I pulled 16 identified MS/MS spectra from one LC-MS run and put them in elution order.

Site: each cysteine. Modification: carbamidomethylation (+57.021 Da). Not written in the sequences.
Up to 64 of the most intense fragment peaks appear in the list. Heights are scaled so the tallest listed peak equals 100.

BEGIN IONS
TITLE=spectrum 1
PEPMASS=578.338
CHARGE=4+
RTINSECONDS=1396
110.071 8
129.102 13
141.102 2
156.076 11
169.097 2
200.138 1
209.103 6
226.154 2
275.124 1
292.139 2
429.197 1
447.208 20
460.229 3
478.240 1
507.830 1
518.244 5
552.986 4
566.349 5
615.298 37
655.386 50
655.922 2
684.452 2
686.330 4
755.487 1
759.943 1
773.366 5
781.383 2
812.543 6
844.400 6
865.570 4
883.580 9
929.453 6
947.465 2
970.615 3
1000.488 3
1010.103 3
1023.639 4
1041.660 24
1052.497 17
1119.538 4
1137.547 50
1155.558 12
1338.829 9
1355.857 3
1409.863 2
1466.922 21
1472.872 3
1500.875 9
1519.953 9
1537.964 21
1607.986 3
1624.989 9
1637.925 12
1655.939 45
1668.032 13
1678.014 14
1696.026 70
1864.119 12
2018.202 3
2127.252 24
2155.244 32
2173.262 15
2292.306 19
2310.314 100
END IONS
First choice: KIRAADKRSKALKASAPAPGHH
Estimated probability: 0.90
Matched peaks: prec 2310.314, b16 1696.026, b6 655.386, y16 1655.939, y6 615.298, b21 2155.244, a21 2127.252, b13 1466.922, b14 1537.964, y4 447.208, b16-H2O 1678.014, a16 1668.032, b18 1864.119, y16-H2O 1637.925, y1 156.076, b12 1338.829, b15 1624.989, b14-H2O 1519.953, imm H 110.071, y9 844.400, y5 518.244, y8 773.366, y7 686.330, b20 2018.202, internal-PAPGH 460.229, internal-AP 169.097, internal-PGH 292.139, internal-AP-CO 141.102, y4-H2O 429.197, y10-NH3 2+ 478.240, internal-KA 200.138, y2-H2O 275.124

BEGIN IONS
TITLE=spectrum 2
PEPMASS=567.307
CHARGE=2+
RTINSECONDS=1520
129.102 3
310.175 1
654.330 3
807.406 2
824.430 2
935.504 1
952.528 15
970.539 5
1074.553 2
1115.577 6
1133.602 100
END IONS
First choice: RPREDAVKY
Estimated probability: 0.90
Matched peaks: prec 1133.602, b8 952.528, b5 654.330, b7 824.430, b7-NH3 807.406, b8-NH3 935.504, y2 310.175

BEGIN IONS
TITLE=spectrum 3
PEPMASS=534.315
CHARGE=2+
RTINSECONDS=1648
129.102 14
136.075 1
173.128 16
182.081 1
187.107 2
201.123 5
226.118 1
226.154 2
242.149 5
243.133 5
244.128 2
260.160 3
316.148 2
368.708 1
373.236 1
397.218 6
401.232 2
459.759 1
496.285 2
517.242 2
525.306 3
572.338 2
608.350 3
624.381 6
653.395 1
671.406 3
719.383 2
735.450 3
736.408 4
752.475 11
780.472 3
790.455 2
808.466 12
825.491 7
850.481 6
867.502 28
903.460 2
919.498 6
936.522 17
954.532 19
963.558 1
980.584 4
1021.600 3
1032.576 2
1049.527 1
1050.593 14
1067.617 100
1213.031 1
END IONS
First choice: SLDKKVHQL
Estimated probability: 0.99
Matched peaks: prec 1067.617, y7 867.502, b8 936.522, a2 173.128, b7 808.466, y6 752.475, b8-NH3 919.498, y7-NH3 850.481, y5 624.381, y3 397.218, y2-NH3 243.133, b2 201.123, y2-H2O 242.149, y8 980.584, b6 671.406, prec-H2O 2+ 525.306, a7 780.472, y6-NH3 735.450, y2 260.160, b3 316.148, b7-H2O 790.455, y4 496.285, internal-DK 244.128, b5 572.338, y8-NH3 963.558, b6-H2O 653.395, b8-H2O 2+ 459.759

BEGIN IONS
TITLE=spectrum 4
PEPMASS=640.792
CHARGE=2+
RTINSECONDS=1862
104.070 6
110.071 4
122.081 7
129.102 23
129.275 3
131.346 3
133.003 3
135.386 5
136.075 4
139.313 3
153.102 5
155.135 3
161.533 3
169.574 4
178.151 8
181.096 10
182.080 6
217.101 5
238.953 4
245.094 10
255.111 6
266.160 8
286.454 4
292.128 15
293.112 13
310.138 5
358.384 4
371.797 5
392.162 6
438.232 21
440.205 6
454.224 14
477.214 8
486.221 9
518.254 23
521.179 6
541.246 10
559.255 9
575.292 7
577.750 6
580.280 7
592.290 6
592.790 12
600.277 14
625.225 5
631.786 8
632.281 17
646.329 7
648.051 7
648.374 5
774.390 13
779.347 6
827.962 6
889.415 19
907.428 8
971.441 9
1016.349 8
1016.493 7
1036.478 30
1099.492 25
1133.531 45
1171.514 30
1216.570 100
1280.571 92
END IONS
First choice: M[+15.9949]PFDQAHKQY
Estimated probability: 0.99
Matched peaks: prec 1280.571, y9 1133.531, y8 1036.478, b9 1099.492, y3 438.232, y7 889.415, y2-H2O 292.128, y2-NH3 293.112, y6 774.390, b9-H2O 2+ 541.246, b2-CH4SO 181.096, b2 245.094, b8 971.441, b8 2+ 486.221, b8-H2O 2+ 477.214, prec-H2O 2+ 631.786, y4 575.292, y5 646.329, y1 182.080, b7-CH4SO 779.347, b3 392.162, a2 217.101, y2 310.138, imm H 110.071, imm Y 136.075

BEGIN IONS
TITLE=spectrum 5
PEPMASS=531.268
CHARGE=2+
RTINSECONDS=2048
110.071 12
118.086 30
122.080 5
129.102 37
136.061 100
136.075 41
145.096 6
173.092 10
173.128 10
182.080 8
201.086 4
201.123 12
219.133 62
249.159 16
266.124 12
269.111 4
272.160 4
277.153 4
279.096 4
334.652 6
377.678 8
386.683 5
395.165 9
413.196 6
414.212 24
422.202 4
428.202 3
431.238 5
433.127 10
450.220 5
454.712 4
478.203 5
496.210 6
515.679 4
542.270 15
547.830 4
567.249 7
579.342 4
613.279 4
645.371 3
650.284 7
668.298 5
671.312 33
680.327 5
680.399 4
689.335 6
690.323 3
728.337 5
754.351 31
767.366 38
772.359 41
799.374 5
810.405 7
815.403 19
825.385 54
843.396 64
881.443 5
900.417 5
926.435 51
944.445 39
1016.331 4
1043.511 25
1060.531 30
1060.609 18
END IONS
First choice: YIHQETATV
Estimated probability: 0.99
Matched peaks: b7 843.396, y2 219.133, b7-H2O 825.385, b8-H2O 926.435, b6 772.359, imm Y 136.075, b8 944.445, y7-H2O 767.366, b5 671.312, b6-H2O 754.351, y1 118.086, b3 414.212, a7 815.403, a2 249.159, b4 542.270, internal-HQ 266.124, imm H 110.071, y2-H2O 201.123, internal-TA 173.092, internal-HQE 395.165, b6-H2O 2+ 377.678, internal-TA-CO 145.096, internal-HQET 496.210, b7-H2O 2+ 413.196, b6 2+ 386.683, b2 277.153, b7 2+ 422.202, y3-H2O 272.160

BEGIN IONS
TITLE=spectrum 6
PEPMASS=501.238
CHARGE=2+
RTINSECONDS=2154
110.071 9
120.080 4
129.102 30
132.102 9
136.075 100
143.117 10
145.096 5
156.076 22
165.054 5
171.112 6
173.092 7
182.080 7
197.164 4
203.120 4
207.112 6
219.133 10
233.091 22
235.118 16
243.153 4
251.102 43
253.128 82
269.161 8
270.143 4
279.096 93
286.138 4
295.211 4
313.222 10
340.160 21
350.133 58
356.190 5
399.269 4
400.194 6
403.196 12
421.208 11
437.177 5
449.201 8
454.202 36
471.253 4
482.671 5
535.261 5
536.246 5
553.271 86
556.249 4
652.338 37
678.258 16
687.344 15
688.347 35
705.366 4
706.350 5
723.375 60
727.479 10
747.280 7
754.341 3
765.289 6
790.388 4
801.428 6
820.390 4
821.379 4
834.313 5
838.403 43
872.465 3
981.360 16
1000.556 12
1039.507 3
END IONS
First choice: YDAVVNSPH
Estimated probability: 0.99
Matched peaks: imm Y 136.075, b2 279.096, y5 553.271, y2 253.128, y7 723.375, b3 350.133, y8 838.403, a2 251.102, y6 652.338, y4 454.202, y1 156.076, y3 340.160, y2-H2O 235.118, a4 421.208, internal-AV-CO 143.117, imm H 110.071, b4 449.201, internal-AV 171.112, y5-H2O 535.261, y7-NH3 706.350, y4-NH3 437.177, y5-NH3 536.246, internal-DAV 286.138, y8-NH3 821.379, y7-H2O 705.366, y8-H2O 820.390

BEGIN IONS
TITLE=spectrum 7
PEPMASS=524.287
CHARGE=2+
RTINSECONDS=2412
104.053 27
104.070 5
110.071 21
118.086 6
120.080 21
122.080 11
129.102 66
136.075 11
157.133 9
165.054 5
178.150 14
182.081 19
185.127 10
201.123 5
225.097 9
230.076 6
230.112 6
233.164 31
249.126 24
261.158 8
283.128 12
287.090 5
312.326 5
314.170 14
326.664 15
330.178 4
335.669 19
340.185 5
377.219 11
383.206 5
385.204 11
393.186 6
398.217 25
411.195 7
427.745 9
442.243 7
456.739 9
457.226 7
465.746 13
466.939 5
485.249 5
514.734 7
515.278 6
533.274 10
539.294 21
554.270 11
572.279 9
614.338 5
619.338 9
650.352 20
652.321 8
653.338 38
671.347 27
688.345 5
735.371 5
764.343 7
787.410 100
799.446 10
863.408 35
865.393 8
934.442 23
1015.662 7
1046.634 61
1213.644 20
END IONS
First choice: FLHSSVKMV
Estimated probability: 0.99
Matched peaks: y7 787.410, b6-H2O 653.338, a2 233.164, imm M 104.053, b6 671.347, b3 398.217, y2 249.126, imm H 110.071, imm F 120.080, y6 650.352, b8 2+ 465.746, b5-H2O 554.270, y7-H2O 2+ 385.204, y3 377.219, b7 799.446, internal-HS 225.097, b5 572.279, b8-H2O 2+ 456.739, b2 261.158, internal-HSSV 411.195, prec-H2O 2+ 515.278, y1 118.086, b4 485.249

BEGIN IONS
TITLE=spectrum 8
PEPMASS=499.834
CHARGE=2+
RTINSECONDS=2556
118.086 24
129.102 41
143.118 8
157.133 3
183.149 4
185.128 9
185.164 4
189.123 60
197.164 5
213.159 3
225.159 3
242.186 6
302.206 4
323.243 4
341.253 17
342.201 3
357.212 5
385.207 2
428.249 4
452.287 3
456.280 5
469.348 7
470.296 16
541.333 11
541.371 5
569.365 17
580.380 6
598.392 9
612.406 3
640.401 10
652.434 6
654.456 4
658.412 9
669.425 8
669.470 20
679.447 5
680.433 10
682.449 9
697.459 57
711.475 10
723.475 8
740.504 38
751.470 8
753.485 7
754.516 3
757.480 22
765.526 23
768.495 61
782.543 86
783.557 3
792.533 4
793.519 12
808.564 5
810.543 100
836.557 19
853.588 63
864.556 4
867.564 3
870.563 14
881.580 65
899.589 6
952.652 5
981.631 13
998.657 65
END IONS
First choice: KLVKEVIAV
Estimated probability: 0.99
Matched peaks: b7 810.543, a7 782.543, prec 998.657, b8 881.580, a8 853.588, y2 189.123, b6 697.459, y1 118.086, y7 757.480, b3 341.253, internal-LVKE 470.296, y8 870.563, b7-NH3 793.519, b6-NH3 680.433, y6-H2O 640.401, internal-IA 185.128, b5 598.392, y6 658.412, b4 469.348, b5-H2O 580.380, b2 242.186, internal-VKE 357.212, b6-H2O 679.447, internal-VKEV 456.280, b7-H2O 792.533, b8-NH3 864.556, internal-LV-CO 185.164, b3-H2O 323.243, y3 302.206, internal-IA-CO 157.133, internal-EVI 342.201, b2-NH3 225.159, internal-LV 213.159

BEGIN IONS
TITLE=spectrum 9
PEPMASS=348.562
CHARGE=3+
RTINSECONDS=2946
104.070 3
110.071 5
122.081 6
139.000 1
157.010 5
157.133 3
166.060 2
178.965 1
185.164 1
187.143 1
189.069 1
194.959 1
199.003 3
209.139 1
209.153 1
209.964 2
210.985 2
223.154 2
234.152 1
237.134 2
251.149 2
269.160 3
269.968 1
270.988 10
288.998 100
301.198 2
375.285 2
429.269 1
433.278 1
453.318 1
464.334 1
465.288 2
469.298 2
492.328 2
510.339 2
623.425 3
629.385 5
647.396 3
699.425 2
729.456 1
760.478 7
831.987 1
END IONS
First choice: ALVHLKLHL
Estimated probability: 0.90
Matched peaks: y6 760.478, imm H 110.071, a2 157.133, y2 269.160, y5 623.425, y2-H2O 251.149, y4-H2O 492.328, y4 510.339

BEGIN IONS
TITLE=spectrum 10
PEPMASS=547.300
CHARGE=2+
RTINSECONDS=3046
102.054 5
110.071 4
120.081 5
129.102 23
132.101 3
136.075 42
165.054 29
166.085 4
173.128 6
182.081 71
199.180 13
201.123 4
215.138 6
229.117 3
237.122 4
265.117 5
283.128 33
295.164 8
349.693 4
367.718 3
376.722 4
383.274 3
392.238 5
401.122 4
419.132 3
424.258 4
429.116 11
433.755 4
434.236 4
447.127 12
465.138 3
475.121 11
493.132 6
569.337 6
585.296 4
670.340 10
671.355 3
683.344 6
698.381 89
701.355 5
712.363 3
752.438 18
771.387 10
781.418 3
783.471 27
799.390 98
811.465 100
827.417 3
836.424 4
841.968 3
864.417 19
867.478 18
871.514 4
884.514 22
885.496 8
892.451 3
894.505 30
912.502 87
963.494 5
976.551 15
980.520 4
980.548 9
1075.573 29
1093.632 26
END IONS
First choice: ILRGEELTY
Estimated probability: 0.99
Matched peaks: b7 811.465, b6 698.381, y1 182.081, imm Y 136.075, y2 283.128, b8-H2O 894.505, a7 783.471, a2 199.180, internal-LT 215.138, b5 569.337, y2-H2O 265.117, imm E 102.054, b6 2+ 349.693, b3 383.274

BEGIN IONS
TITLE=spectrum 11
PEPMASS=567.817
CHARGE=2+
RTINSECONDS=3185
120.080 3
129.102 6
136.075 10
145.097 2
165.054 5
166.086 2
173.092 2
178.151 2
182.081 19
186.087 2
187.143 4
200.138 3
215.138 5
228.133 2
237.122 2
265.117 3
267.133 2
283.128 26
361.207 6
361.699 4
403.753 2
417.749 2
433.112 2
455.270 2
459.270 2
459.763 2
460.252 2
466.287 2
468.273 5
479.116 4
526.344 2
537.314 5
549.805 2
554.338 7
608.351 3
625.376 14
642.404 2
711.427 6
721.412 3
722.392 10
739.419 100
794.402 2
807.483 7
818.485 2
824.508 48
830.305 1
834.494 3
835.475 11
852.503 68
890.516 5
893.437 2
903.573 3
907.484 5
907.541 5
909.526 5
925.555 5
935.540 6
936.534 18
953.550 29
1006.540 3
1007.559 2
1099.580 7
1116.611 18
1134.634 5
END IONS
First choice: QGRLVANLTY
Estimated probability: 0.99
Matched peaks: b7 739.419, b8 852.503, a8 824.508, b9 953.550, y2 283.128, y1 182.081, b6 625.376, b8-NH3 835.475, imm Y 136.075, b7-NH3 722.392, b5 554.338, b7-H2O 2+ 361.207, b9-H2O 935.540, a7 711.427, a9 925.555, b9-H2O 2+ 468.273, internal-LT 215.138, b5-NH3 537.314, internal-LT-CO 187.143, b7-NH3 2+ 361.699, b7-H2O 721.412, y2-H2O 265.117, b8-H2O 834.494, internal-NL-CO 200.138, b6-NH3 608.351, b2 186.087, a5 526.344, b8-H2O 2+ 417.749, internal-NL 228.133, b4 455.270

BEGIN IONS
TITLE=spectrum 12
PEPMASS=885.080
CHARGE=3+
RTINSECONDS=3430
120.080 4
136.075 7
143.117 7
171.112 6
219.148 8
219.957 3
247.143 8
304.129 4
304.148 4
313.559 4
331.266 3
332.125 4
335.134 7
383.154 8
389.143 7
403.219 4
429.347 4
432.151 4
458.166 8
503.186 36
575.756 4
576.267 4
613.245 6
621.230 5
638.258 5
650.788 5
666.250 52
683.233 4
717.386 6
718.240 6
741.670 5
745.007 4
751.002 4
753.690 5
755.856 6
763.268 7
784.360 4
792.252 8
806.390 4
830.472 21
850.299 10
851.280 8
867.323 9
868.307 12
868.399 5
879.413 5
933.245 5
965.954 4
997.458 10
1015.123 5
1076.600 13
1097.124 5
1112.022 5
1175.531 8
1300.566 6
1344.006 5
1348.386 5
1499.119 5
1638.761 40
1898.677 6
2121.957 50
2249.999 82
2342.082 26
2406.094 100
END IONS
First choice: [+42.0106]-M[+15.9949]YHSLSETRHPLQPEEQEVGID
Estimated probability: 0.90
Matched peaks: b17 2121.957, b13 1638.761, b16 2+ 997.458, b19 2+ 1175.531, imm Y 136.075, b12 2+ 755.856, b10 1300.566, internal-PEEQE 613.245, b10 2+ 650.788, y4 403.219, y3 304.148

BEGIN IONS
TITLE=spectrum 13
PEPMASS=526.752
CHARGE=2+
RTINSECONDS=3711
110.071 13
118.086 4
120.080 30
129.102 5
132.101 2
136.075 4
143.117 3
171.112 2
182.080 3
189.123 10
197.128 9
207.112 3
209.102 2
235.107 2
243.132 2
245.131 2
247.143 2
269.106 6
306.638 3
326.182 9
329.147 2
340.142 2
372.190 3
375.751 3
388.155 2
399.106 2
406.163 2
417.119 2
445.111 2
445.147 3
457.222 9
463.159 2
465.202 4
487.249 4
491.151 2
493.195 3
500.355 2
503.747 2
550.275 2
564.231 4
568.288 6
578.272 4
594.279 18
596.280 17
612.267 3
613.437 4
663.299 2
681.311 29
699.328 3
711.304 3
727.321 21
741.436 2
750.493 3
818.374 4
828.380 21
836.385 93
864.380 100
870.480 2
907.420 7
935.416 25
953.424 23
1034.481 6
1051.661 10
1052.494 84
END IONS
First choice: [-17.0265]-QLFSHMHAV
Estimated probability: 0.99
Matched peaks: b7 864.380, a7 836.385, prec 1052.494, imm F 120.080, y6 681.311, b8 935.416, y7 828.380, b6 727.321, y5 594.279, b5 596.280, imm H 110.071, y2 189.123, y4 457.222, y3 326.182, a2 197.128, a8 907.420, internal-HM 269.106, a5 568.288, y1 118.086, b5-H2O 578.272, internal-SHMH 493.195, b2-H2O 207.112, a6 699.328, b3 372.190, internal-HA 209.102, internal-MHA 340.142, y6-H2O 663.299, y2-H2O 171.112, internal-FS 235.107, internal-HMH 406.163

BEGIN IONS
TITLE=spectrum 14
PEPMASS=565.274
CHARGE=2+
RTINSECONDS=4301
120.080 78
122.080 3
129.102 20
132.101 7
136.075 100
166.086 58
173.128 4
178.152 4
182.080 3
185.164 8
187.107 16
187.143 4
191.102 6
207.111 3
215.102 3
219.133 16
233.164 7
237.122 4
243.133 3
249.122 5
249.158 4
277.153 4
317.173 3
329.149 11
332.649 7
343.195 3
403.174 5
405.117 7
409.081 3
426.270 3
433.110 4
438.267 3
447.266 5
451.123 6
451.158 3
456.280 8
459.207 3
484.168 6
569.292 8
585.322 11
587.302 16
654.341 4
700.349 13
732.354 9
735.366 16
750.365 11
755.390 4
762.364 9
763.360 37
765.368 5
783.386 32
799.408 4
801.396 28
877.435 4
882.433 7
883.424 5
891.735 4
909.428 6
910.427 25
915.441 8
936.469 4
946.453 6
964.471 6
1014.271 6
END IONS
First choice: DVKLEDTYF
Estimated probability: 0.99
Matched peaks: imm Y 136.075, imm F 120.080, y1 166.086, b7-H2O 783.386, b7 801.396, a2 187.107, b6 700.349, y2 329.149, b5 585.322, y7 915.441, b4 456.280, b8-H2O 946.453, b3 343.195, internal-LEDT 459.207, b2 215.102, b4-H2O 438.267, internal-LE 243.133

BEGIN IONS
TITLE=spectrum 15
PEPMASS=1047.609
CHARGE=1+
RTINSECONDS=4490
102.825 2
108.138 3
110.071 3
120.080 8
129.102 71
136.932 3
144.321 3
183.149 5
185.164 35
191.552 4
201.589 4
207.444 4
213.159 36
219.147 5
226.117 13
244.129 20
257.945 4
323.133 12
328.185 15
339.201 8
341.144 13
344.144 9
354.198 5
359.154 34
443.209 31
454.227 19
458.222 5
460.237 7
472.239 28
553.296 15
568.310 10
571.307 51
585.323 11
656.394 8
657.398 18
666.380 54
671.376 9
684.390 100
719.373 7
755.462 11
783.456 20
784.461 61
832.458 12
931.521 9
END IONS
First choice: VLDDKLVFV
Estimated probability: 0.99
Matched peaks: b6 684.390, b6-H2O 666.380, b5 571.307, b2 213.159, a2 185.164, internal-DDK 359.154, b4 443.209, internal-LDDK 472.239, internal-DK 244.129, b7 783.456, b3 328.185, b5-H2O 553.296, a7 755.462, internal-LDD 344.144, imm F 120.080, a6 656.394

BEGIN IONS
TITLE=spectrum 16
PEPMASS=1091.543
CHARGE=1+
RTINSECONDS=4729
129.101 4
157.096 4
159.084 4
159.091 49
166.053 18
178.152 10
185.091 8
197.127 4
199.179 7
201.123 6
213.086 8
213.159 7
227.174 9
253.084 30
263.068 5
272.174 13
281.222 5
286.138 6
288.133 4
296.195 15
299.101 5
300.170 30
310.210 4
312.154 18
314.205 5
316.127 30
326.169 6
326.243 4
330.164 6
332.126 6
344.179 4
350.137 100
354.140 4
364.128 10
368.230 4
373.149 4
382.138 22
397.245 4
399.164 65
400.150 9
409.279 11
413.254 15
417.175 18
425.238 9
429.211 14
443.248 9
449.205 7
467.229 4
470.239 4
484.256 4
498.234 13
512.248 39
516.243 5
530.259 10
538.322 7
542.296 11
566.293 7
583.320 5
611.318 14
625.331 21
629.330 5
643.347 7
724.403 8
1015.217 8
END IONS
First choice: ILWETVPSM[+15.9949]
Estimated probability: 0.99
Matched peaks: y3 350.137, internal-WET-H2O 399.164, imm W 159.091, y2 253.084, b5-H2O 625.331, y1 166.053, internal-ETV-H2O 312.154, internal-WET 417.175, b3 413.254, internal-LWE 429.211, b4 542.296, internal-LWET 530.259, b2 227.174, b6-H2O 724.403, b5 643.347, a2 199.179, y4 449.205, y3-CH4SO 286.138, y3-H2O 332.126, internal-ETV 330.164, internal-WETV 516.243

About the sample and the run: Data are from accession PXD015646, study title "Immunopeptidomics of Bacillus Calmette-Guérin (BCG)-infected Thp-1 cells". Conditions of this sample: organism: Homo sapiens infected with Mycobacterium bovis BCG; strain: THP-1; material: macrophage-like cells (PMA-differentiated); treatment: infection with BCG-GFP; extract: HLA class I-bound peptides (W6/32 immunoprecipitation); fraction: pooled odd HPLC fractions. The workflow contained no protease digestion step. Recorded on Orbitrap Fusion Lumos.